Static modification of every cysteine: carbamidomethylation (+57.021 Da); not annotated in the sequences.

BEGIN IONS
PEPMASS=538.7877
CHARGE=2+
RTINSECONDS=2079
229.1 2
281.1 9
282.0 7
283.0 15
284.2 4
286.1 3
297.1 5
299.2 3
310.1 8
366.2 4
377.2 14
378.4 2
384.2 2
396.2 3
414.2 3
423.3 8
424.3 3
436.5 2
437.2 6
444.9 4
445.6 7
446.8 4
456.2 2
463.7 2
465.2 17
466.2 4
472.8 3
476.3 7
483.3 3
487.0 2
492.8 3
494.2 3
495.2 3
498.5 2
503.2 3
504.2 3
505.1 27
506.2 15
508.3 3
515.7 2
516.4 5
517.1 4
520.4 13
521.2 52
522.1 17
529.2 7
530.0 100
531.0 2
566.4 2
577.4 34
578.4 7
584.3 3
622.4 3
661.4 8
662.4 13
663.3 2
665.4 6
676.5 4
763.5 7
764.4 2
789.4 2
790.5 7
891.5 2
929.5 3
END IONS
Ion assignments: [(286.1, "a3"), (297.1, "b3-NH3"), (377.2, "y3"), (378.4, "y3 isotope"), (384.2, "b4-NH3"), (476.3, "y4"), (483.3, "b5-NH3"), (530.0, "p-H2O++"), (577.4, "y5"), (578.4, "y5 isotope"), (584.3, "b6-NH3"), (676.5, "y6"), (763.5, "y7"), (764.4, "y7 isotope"), (891.5, "y8")]
Possible peptides: {"QGQSVTVTTR": "99%"}
Molecular formula: C43H77N15O17 | Theoretical neutral mass: 1075.5622 Da | Share of listed intensity explained: 37% | Backbone bonds with an ion: 6 of 9 | Stretches of unproven order: Q1-G2, T8-R10

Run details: The sample was taken from Myxococcus xanthus DK 1622. The protease used was trypsin. Mass spectrometer LTQ Orbitrap Velos, fragmentation CID. Low-resolution MS/MS; allow 0.5 m/z on fragment masses.